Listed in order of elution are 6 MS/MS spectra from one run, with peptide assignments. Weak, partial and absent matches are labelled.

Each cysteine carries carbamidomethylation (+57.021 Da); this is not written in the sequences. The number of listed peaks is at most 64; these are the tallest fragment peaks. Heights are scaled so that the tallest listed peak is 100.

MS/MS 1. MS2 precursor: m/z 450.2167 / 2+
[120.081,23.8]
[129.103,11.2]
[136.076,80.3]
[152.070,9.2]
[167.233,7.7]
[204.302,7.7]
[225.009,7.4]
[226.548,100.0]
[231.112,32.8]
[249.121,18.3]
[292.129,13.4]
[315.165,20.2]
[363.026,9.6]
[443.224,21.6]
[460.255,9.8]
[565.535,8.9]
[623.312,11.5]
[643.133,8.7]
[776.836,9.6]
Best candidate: EFYQQGK (prob. 80%)
Identified fragments:
[120.081,23.8] [Imm-F]
[129.103,11.2] [y1-H2O]
[136.076,80.3] [Imm-Y]
[152.070,9.2] [?]
[167.233,7.7] [?]
[204.302,7.7] [?]
[225.009,7.4] [?]
[226.548,100.0] [?]
[231.112,32.8] [?]
[249.121,18.3] [a2]
[292.129,13.4] [internal-YQ]
[315.165,20.2] [y3-NH3]
[363.026,9.6] [?]
[443.224,21.6] [y4-NH3]
[460.255,9.8] [y4]
[565.535,8.9] [?]
[623.312,11.5] [y5]
[643.133,8.7] [?]
[776.836,9.6] [?]

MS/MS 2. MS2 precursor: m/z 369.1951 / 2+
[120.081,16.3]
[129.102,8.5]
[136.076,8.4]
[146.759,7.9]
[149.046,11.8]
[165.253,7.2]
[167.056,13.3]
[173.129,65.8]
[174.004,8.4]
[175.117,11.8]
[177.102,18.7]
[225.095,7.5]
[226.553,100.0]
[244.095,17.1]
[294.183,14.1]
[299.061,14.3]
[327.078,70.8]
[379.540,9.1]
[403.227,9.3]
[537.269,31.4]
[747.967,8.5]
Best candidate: no confident match

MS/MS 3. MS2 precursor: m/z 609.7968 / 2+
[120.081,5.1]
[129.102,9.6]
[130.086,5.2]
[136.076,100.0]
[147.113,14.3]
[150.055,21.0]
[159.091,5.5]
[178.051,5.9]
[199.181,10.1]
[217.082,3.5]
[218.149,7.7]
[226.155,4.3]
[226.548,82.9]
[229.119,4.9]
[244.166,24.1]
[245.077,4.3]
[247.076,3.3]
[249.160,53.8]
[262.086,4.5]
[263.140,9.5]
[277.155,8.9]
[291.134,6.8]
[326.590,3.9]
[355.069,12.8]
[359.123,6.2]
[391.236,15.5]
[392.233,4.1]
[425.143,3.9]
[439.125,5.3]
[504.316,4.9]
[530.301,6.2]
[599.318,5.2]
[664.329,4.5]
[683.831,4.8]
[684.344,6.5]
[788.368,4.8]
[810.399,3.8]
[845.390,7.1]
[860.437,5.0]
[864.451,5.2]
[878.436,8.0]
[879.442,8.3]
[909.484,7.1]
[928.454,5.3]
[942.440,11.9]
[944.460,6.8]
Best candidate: no peptide assigned

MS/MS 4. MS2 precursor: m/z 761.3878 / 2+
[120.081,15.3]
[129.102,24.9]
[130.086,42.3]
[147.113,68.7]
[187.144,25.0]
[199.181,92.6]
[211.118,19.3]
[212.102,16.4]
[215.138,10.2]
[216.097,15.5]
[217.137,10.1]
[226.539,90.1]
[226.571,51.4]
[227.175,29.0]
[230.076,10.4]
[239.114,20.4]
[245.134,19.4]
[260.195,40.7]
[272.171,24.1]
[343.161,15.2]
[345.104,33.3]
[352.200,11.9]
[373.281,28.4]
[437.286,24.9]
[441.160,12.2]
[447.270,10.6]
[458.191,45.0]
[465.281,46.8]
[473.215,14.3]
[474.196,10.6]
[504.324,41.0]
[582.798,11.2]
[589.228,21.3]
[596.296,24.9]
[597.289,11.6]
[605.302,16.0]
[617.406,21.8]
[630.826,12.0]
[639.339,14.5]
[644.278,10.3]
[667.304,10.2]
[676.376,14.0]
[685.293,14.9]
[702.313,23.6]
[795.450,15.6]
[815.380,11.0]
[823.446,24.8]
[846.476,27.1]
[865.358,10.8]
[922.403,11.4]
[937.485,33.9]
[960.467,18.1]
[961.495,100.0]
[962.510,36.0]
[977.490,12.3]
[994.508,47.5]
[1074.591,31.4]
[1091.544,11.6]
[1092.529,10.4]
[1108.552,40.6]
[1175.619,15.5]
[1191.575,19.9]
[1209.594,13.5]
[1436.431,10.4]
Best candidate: unassigned
Part of the spectrum fits: IITHPNFNGNTLDNDIMLIK [z=3] - y1 147.11, b2 227.18, y2 260.20, y3 373.28, b4 465.28, y4 504.32, y5 617.41, b6 676.38, b7 823.45, y7 846.48, b8 937.49, b9 994.51, y9 1074.59, b10 1108.55, b11 1209.59

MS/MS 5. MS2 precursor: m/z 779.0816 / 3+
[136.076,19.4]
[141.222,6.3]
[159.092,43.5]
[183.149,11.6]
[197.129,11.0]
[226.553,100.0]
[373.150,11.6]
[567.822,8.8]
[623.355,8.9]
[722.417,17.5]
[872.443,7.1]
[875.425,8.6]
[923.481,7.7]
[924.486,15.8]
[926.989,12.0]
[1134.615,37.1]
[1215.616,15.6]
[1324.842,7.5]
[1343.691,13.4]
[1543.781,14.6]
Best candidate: ASYSAPANLLNVPITGINYASAK (prob. 60%)
Identified fragments:
[136.076,19.4] [Imm-Y]
[141.222,6.3] [?]
[159.092,43.5] [?]
[183.149,11.6] [?]
[197.129,11.0] [?]
[226.553,100.0] [?]
[373.150,11.6] [?]
[567.822,8.8] [y11 2+]
[623.355,8.9] [internal-PANLLN]
[722.417,17.5] [?]
[872.443,7.1] [?]
[875.425,8.6] [b9]
[923.481,7.7] [?]
[924.486,15.8] [y9]
[926.989,12.0] [?]
[1134.615,37.1] [y11]
[1215.616,15.6] [?]
[1324.842,7.5] [?]
[1343.691,13.4] [?]
[1543.781,14.6] [?]

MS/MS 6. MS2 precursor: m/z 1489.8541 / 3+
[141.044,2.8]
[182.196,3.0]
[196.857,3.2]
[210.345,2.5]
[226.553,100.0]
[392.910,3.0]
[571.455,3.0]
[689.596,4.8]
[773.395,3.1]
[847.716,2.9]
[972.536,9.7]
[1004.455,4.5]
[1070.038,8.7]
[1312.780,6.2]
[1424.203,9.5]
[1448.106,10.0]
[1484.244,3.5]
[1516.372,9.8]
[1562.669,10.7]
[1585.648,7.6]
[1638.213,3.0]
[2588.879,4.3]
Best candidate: unknown

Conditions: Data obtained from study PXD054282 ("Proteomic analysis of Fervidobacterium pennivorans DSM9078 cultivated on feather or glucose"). The sample is from Fervidobacterium pennivorans DSM 9078. The sample: strain: DSM 9078; genome: CP003260. The protein sample was treated with trypsin for digestion. MS used: Orbitrap Exploris 480.